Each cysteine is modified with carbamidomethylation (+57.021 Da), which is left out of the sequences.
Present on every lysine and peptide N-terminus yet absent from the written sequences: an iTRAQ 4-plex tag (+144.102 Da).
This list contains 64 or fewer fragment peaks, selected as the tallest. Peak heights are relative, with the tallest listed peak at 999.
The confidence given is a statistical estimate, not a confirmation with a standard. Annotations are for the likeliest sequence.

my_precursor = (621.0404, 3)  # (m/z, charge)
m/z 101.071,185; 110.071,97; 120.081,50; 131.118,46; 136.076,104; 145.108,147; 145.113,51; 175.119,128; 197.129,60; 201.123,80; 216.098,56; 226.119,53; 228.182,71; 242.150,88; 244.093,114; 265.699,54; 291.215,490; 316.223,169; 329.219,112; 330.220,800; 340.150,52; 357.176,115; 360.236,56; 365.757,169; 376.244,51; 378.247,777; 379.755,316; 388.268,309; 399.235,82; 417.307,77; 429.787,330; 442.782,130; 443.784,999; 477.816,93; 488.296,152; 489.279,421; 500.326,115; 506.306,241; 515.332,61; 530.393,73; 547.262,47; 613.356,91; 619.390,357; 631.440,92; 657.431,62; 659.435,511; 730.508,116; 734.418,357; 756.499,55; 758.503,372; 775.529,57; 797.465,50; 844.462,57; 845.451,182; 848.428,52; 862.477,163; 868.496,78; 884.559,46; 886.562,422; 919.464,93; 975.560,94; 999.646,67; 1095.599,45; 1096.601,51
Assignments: 291.215 (y1), 378.247 (y2), 506.306 (y3), 619.390 (y4), 734.418 (y5), 862.477 (y6), 975.560 (y7), 417.307 (b1), 530.393 (b2), 265.699 (b2^2), 659.435 (b3), 330.220 (b3^2), 758.503 (b4), 379.755 (b4^2), 886.562 (b5), 443.784 (b5^2), 999.646 (b6), 500.326 (b6^2), 360.236 (y2-H2O), 488.296 (y3-H2O), 489.279 (y3-NH3), 844.462 (y6-H2O), 845.451 (y6-NH3), 613.356 (b8-NH3^2), 631.440 (a3), 730.508 (a4), 216.098 (internal QS), 242.150 (internal QL), 244.093 (internal QD), 357.176 (internal EVQ), 101.071 (immonium Q), 145.108 (intact tag)
Shortlist:
  KLEVQLQDLQSK	99%
Chemical formula: C74[13C]9H145N20[15N]3O24
Explained intensity: 74%
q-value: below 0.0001
From protein: Myosin-11 (Myh11, O08638)
Position in protein: 1256-1267
Organism: Mus musculus

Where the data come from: Species: Mus musculus. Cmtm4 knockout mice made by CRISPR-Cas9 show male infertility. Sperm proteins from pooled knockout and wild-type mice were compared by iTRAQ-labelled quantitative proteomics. Sample details: material: sperm; itraq mix: Cmtm4 knockout and wild type. Proteins were subjected to digestion with trypsin. What were the spectra measured on? Q Exactive.